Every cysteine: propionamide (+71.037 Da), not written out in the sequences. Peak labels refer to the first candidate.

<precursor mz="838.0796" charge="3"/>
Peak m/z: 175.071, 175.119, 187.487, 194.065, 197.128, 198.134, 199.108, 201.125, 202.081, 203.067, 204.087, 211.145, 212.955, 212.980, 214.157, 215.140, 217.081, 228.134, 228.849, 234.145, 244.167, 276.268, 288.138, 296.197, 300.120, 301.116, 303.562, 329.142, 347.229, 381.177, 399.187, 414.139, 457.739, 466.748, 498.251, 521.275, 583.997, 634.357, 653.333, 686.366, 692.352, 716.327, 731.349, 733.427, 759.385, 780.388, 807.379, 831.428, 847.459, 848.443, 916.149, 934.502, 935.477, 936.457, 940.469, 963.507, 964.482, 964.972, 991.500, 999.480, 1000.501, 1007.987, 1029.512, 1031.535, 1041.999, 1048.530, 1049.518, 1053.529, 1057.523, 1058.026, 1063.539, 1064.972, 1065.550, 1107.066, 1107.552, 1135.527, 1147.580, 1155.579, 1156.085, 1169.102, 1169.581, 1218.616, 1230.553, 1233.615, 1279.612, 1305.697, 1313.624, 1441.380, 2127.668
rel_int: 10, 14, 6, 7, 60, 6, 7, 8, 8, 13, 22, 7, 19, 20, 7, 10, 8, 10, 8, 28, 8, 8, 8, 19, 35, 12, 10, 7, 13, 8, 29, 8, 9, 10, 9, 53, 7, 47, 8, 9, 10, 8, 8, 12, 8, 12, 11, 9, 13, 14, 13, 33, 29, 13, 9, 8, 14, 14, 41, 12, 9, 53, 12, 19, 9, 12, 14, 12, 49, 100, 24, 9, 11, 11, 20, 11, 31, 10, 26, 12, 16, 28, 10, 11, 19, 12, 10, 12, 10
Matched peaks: y2 +SK at 234.145, y3 +L at 347.229, y4 +C at 521.275, y5 +L at 634.357, y6 +V at 733.427, y7 +N at 847.459, y8 +S at 934.502, y9 +E at 1063.539, y11 +SE at 1279.612, y16^2 at 964.482, y17^2 +S at 1007.987, y18^2 +V at 1057.523, y19^2 +V at 1107.066, y20^2 +P at 1155.579, b2 +SD at 203.067, b3 +P at 300.120, b4 +V at 399.187, b5 +V at 498.251, b11 at 1233.615, y17-NH3^2 at 999.480, y18-H2O^2 at 1048.530, b4-H2O at 381.177, b13-H2O^2 at 716.327, a2 at 175.071, int(PVV) at 296.197, y18^2 13C at 1058.026, y20^2 13C at 1156.085
Plausible peptides:
1) SDPVVSYRETVSEESNVLCLSK	confident, 99%
Mods: only the fixed ones; Theoretical neutral mass: 2511.2163 Da; Bonds covered: 14 of 21; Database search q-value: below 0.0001; Protein: Elongation factor 2 (EEF2, Q3SYU2); Protein's organism: Bos taurus; Measured neutral mass: 2511.217 Da; Residues the ladder does not order: S1-D2, Y7-V11, S12-E13, S21-K22

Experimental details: Organism(s): Bos taurus. Protein cleavage by trypsin. These spectra were measured on Q Exactive HF.